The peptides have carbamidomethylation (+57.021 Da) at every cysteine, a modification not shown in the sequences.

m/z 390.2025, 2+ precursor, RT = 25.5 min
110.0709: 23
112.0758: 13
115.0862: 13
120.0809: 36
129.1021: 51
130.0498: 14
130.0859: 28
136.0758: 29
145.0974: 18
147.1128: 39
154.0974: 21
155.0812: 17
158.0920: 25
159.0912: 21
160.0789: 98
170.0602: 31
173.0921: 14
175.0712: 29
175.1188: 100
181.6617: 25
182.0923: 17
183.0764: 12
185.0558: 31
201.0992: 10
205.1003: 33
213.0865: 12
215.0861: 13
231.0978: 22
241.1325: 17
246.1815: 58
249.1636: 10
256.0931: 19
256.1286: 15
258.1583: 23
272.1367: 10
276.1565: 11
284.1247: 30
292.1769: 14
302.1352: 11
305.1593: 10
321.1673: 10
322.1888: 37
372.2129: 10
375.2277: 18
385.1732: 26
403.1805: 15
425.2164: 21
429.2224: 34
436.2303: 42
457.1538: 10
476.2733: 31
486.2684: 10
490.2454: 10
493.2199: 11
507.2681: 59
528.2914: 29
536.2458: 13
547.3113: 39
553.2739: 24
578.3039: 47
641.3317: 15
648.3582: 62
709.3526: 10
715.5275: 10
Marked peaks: [(147.1128, "y1"), (246.1815, "y2"), (375.2277, "y3"), (476.2733, "y4"), (547.3113, "y5"), (648.3582, "y6"), (129.1021, "y1-H2O"), (130.0859, "y1-NH3"), (215.0861, "b2-H2O"), (205.1003, "a2")]
Interpretation: MTATEVK
P(correct): 0.99
Mods: none
Chemical formula: C32H58N8O12S
Mass error: +1.2 ppm
Matched intensity: 23%
Cleavages seen: 6 of 6
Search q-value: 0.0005
Source protein: Antitoxin VapB22 (vapB22, P71622)
Position in protein: 1-7
Species: Mycobacterium tuberculosis
Residues whose order the peaks leave open: none

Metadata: The biological source of the sample is Mycobacterium tuberculosis H37Rv. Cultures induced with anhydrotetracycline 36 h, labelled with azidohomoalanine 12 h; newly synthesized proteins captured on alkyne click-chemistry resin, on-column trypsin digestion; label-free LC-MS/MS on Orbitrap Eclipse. Protease: trypsin. Data were collected on Orbitrap Eclipse.